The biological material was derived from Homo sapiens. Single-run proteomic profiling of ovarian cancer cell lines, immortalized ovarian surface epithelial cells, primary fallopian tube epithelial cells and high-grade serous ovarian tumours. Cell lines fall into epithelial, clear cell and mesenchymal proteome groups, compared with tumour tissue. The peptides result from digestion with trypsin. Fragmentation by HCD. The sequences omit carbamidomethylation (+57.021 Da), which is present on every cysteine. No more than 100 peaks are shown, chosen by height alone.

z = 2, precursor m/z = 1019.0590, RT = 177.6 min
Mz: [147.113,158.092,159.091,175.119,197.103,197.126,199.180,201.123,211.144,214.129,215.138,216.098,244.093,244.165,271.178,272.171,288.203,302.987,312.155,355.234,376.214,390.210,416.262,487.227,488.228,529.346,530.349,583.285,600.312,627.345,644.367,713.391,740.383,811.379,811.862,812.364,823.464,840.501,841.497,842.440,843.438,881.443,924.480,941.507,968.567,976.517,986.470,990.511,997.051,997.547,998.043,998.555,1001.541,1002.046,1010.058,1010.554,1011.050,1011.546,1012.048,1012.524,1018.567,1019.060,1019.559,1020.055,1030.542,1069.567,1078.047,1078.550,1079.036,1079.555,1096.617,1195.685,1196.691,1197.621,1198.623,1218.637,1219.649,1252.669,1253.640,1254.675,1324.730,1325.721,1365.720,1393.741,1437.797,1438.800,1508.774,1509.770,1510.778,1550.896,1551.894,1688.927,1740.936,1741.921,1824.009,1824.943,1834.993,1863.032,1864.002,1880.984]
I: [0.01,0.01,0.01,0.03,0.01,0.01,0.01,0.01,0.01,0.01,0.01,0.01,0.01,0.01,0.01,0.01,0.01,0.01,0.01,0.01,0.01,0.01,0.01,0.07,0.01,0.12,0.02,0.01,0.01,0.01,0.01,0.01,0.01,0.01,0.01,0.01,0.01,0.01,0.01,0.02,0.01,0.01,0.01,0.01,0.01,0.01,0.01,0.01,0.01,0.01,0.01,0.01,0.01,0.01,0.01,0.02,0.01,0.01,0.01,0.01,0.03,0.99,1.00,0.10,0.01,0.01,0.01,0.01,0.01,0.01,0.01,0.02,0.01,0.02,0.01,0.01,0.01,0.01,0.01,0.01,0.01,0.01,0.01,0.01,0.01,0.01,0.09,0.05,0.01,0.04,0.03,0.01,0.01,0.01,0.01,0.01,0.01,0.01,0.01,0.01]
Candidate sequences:
1. GRTGDLLEVQQPVDLGALR, probability 99%
Formula: C87H149N27O29; Error: +1.0 ppm; Intensity explained: 92%; Bonds covered: 13 of 18; Protein match: 5-oxoprolinase (OPLAH, O14841); Residues: 155-173
Fragment assignments: 158.092 [y1-NH3], 175.119 [y1], 197.103 [b2-NH3], 214.129 [b2], 271.178 [y2-NH3], 288.203 [y2], 312.155 [internal PVD], 355.234 [internal LGAL], 416.262 [y4], 487.227 [b5], 488.228 [b5+i], 529.346 [y5], 530.349 [y5+i], 583.285 [b6-NH3], 600.312 [b6], 627.345 [y6-NH3], 644.367 [y6], 713.391 [b7], 823.464 [y8-NH3], 840.501 [y8], 842.440 [b8], 843.438 [b8+i], 924.480 [b9-NH3], 941.507 [b9], 968.567 [y9], 1010.058 [p-H2O^2], 1010.554 [p-NH3^2], 1011.050 [p-NH3^2+i], 1011.546 [p-NH3^2+2i], 1012.048 [p-NH3^2+3i], 1019.060 [p^2], 1019.559 [p^2+i], 1020.055 [p^2+2i], 1069.567 [b10], 1096.617 [y10], 1195.685 [y11], 1196.691 [y11+i], 1197.621 [b11], 1198.623 [b11+i], 1324.730 [y12], 1393.741 [b13], 1437.797 [y13], 1438.800 [y13+i], 1508.774 [b14], 1509.770 [b14+i], 1510.778 [b14+2i], 1550.896 [y14], 1551.894 [y14+i], 1824.009 [y17], 1863.032 [b18]